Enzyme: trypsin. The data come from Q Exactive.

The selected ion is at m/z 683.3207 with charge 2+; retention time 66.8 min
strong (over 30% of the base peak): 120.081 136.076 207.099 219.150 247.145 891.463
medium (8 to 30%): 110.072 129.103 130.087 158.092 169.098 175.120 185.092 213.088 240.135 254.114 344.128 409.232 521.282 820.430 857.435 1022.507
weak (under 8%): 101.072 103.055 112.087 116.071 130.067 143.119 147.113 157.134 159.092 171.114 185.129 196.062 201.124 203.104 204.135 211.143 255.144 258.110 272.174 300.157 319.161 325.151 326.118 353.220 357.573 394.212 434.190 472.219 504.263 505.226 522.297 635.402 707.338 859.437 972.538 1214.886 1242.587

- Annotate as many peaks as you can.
  y(1) 175.120, y(4) 521.282, y(6) 707.338, y(7) 820.430, y(8) 891.463, y(9) 1022.507, b(2) 213.088, b(3) 344.128, y(1)-NH3 158.092, y(4)-NH3 504.263, b(3)-H2O 326.118, a(2) 185.092, internal-LAD 300.157, imm. Q 101.072, imm. R-NH3 112.087, imm. F 120.081

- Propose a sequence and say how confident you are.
  * DPMMALADQFAR | confident, 99%

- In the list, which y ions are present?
  y1, y4, y6, y7, y8 and y9.

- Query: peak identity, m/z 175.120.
  m/z 175.120, ion y(1), the last residue (R), charge 1+.